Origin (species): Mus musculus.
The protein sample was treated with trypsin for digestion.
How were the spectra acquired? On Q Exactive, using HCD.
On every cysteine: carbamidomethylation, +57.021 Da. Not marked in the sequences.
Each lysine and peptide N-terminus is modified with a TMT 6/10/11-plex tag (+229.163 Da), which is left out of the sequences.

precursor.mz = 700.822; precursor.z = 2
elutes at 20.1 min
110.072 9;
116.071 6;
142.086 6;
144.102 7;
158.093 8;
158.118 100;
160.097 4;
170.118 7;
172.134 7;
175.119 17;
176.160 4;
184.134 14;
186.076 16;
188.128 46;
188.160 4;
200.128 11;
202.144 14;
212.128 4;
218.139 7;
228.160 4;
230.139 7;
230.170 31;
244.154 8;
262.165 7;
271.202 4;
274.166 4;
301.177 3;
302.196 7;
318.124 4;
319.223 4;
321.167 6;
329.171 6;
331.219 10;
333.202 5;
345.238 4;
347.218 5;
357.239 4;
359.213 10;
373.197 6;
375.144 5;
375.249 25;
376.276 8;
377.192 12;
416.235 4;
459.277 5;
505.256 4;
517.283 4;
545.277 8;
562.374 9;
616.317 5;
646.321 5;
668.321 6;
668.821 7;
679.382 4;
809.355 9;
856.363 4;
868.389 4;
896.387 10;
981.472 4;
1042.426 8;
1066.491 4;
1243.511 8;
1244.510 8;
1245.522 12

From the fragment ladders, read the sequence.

The precursor at m/z 700.822, charge 2+, has a neutral mass of 1399.629 Da.

For the y series, read from the C-terminus and start from water plus a proton (19.018):
y1 175.119: +156.101 = R
y 505.256: +330.137 = an unassigned stretch
y 856.363: +351.107 = an unassigned stretch
y 1042.426: +186.063 = perhaps W, or A + D, or E + G (order unknown)
MH+ minus the last y ion: 358.21 = E with the terminal +229.16

b ladder as read from the N-terminus, with a proton (1.007) as the base:
b1 359.213: +358.206 = E with the terminal +229.16
b2 416.235: +57.022 = G
b3 545.277: +129.042 = E
b4 646.321: +101.044 = T
b5 809.355: +163.034 = M(+31.99)
b6 896.387: +87.032 = S
b8 1066.491: +170.104 = perhaps A + V, or G + L/I (order unknown)
Between the last b ion and the whole peptide (MH+ - H2O): 316.14 = perhaps C(+57.02) + R (order unknown)

b 1066.491 plus y 175.119 differs from the neutral mass plus two protons by 160.03 = C(+57.02)

So far the sequence reads EGETM[Dioxidation]S<170.104>CR, with masses in place of the unread parts.

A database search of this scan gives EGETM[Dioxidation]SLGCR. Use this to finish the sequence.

LG weighs 170.106, for the gap of 170.104.
The whole peptide comes to 1399.627 Da, against 1399.629 measured.

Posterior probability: 90%
Annotated peaks: 158.093 = y1-NH3, 175.119 = y1, 230.170 = cleaved tag, 318.124 = y2-NH3, 331.219 = a1, 359.213 = b1, 375.144 = y3-NH3, 416.235 = b2, 505.256 = y4, 517.283 = a3, 545.277 = b3, 646.321 = b4, 809.355 = b5, 856.363 = y7, 868.389 = a6, 896.387 = b6, 1042.426 = y9, 1066.491 = b8